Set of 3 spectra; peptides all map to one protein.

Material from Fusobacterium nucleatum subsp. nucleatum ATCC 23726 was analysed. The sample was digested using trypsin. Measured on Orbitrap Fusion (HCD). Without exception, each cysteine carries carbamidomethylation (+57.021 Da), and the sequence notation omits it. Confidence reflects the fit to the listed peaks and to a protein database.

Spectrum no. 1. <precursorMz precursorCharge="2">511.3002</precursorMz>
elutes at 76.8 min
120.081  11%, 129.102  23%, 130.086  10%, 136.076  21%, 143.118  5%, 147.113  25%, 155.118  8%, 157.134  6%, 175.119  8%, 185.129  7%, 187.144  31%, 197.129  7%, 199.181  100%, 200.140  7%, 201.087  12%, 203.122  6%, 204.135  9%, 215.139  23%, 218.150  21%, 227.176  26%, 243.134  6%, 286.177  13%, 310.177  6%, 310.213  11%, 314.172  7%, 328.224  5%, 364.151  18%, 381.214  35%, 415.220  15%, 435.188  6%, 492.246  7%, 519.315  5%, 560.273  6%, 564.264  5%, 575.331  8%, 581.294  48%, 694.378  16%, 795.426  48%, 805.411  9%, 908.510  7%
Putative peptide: LLTIAEYAK (near certain, 99%)
Fragment matches: 147.113 [y1], 218.150 [y2], 381.214 [y3], 581.294 [y5], 694.378 [y6], 795.426 [y7], 908.510 [y8], 227.176 [b2], 328.224 [b3], 129.102 [y1-H2O], 130.086 [y1-NH3], 200.140 [y2-H2O], 492.246 [y4-H2O], 564.264 [y5-NH3], 310.213 [b3-H2O], 199.181 [a2], 157.134 [IA-CO internal], 185.129 [IA internal], 187.144 [LT-CO internal], 197.129 [LT-H2O internal], 201.087 [AE internal], 215.139 [LT internal], 286.177 [TIA internal], 314.172 [IAE internal], 364.151 [AEY internal], 415.220 [TIAE internal], 435.188 [AEYA internal], 136.076 [immonium Y]

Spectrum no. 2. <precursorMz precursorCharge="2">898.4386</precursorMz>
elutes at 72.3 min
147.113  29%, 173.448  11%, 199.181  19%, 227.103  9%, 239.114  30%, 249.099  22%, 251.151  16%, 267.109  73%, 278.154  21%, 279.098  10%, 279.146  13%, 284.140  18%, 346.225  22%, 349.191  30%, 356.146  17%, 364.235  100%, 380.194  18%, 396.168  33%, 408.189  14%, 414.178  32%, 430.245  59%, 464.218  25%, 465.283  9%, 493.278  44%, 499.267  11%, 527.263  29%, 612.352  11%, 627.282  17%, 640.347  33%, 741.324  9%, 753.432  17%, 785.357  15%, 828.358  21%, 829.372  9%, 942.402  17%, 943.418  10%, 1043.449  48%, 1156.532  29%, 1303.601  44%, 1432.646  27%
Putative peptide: IIHEFITNSNYDAMK (near certain, 99%)
Fragment matches: 147.113 [y1], 278.154 [y2], 349.191 [y3], 464.218 [y4], 627.282 [y5], 741.324 [y6], 828.358 [y7], 942.402 [y8], 1043.449 [y9], 1156.532 [y10], 1303.601 [y11], 1432.646 [y12], 785.357 [y13 2+], 364.235 [b3], 493.278 [b4], 640.347 [b5], 753.432 [b6], 346.225 [b3-H2O], 199.181 [a2], 465.283 [a4], 612.352 [a5], 239.114 [HE-CO internal], 249.099 [HE-H2O internal], 251.151 [IH internal], 267.109 [HE internal], 279.098 [YD internal], 380.194 [IHE internal], 396.168 [HEF-H2O internal], 414.178 [HEF internal], 527.263 [IHEF internal]

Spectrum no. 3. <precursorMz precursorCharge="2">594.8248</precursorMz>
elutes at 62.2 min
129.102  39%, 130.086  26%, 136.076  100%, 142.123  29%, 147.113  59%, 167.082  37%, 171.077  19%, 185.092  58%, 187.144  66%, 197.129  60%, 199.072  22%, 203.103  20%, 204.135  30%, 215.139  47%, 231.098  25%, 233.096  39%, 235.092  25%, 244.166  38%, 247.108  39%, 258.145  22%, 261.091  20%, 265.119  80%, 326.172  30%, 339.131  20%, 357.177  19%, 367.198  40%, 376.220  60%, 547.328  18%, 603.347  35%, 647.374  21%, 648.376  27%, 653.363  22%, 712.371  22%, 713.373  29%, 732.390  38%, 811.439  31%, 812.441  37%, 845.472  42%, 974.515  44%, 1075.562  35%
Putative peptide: ITELENITQK (very likely, 90%)
Fragment matches: 147.113 [y1], 376.220 [y3], 603.347 [y5], 732.390 [y6], 845.472 [y7], 974.515 [y8], 1075.562 [y9], 215.139 [b2], 129.102 [y1-H2O], 130.086 [y1-NH3], 258.145 [y2-NH3], 197.129 [b2-H2O], 326.172 [b3-H2O], 187.144 [a2], 357.177 [LEN internal]

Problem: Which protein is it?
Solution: ParB/Sulfiredoxin domain-containing protein (HMPREF0397_1791, D5RF06).

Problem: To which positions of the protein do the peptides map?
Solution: IIHEFITNSNYDAMK (77-91), LLTIAEYAK (188-196), ITELENITQK (388-397).

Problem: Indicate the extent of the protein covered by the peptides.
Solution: A total of 34 of 405 residues (8%).